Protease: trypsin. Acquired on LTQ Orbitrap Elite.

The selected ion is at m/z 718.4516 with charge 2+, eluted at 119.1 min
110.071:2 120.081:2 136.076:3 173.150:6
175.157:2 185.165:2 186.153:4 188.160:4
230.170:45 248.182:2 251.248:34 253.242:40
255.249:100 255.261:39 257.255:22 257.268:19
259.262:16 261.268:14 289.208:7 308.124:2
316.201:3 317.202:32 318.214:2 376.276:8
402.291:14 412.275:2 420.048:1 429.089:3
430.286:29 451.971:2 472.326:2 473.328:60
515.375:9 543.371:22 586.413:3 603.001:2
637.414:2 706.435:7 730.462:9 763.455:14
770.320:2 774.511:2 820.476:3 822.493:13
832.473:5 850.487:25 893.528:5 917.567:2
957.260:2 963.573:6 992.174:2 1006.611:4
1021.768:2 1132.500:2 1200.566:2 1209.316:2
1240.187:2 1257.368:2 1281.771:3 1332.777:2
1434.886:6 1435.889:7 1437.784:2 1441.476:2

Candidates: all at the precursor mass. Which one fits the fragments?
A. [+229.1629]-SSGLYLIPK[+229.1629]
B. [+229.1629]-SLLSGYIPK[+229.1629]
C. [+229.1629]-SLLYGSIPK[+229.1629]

Result: C, [+229.1629]-SLLYGSIPK[+229.1629].

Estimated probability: 0.99
Fragment ions: immonium Y 136.076, intact tag 230.170, a1 289.208, int YGS 308.124, b1 317.202, y1 376.276, a2 402.291, b2-H2O 412.275, b2 430.286, y2 473.328, a3 515.375, b3 543.371, y3 586.413, b4 706.435, y5 730.462, b5 763.455, a6 822.493, b6-H2O 832.473, b6 850.487, y6 893.528, b7 963.573, y7 1006.611, precursor 1435.889